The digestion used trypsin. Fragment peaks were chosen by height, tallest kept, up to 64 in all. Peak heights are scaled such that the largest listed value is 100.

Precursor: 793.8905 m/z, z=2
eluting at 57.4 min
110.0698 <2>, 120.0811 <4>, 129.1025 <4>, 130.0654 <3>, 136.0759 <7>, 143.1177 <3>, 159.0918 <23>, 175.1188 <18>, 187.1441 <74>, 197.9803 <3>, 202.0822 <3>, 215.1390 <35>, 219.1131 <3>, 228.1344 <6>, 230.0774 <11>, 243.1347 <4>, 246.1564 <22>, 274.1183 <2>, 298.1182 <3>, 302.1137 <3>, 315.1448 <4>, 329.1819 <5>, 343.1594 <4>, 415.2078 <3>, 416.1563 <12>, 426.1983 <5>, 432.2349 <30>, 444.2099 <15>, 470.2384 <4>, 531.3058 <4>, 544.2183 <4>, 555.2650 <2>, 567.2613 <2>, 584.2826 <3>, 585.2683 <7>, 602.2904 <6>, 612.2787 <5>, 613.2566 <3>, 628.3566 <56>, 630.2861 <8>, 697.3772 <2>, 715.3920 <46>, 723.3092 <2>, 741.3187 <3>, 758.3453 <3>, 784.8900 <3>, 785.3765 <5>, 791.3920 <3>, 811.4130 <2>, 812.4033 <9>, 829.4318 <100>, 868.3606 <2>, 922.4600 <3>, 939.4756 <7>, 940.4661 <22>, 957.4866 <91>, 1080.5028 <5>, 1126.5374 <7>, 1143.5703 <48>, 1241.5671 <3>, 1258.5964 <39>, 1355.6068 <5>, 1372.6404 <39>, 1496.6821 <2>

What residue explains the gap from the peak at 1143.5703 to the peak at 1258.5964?
A residue mass of 115.0269, that of aspartate (D), matches the observed gap of 115.0261.

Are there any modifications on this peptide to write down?
No.

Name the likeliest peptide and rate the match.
{"TLNDWQNSPVWAR": "99%"}

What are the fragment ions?
| m/z | ion |
|---|---|
| 159.0918 | immonium W |
| 175.1188 | y1 |
| 187.1441 | a2 |
| 202.0822 | internal-NS |
| 215.1390 | b2 |
| 228.1344 | internal-LN |
| 230.0774 | internal-ND |
| 246.1564 | y2 |
| 274.1183 | internal-DW-28 |
| 302.1137 | internal-DW |
| 315.1448 | internal-WQ |
| 329.1819 | b3 |
| 343.1594 | internal-LND |
| 415.2078 | y3-17 |
| 416.1563 | internal-NDW |
| 426.1983 | b4-18 |
| 432.2349 | y3 |
| 444.2099 | b4 |
| 470.2384 | y8-18(2+) |
| 531.3058 | y4 |
| 544.2183 | internal-NDWQ |
| 602.2904 | a5 |
| 612.2787 | b5-18 |
| 613.2566 | b5-17 |
| 628.3566 | y5 |
| 630.2861 | b5 |
| 697.3772 | y6-18 |
| 715.3920 | y6 |
| 741.3187 | b6-17 |
| 758.3453 | b6 |
| 784.8900 | precursor-18(2+) |
| 785.3765 | precursor-17(2+) |
| 812.4033 | y7-17 |
| 829.4318 | y7 |
| 939.4756 | y8-18 |
| 940.4661 | y8-17 |
| 957.4866 | y8 |
| 1126.5374 | y9-17 |
| 1143.5703 | y9 |
| 1241.5671 | y10-17 |
| 1258.5964 | y10 |
| 1355.6068 | y11-17 |
| 1372.6404 | y11 |

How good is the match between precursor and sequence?
Since the calculated m/z is 793.8891, the error works out to +1.7 ppm.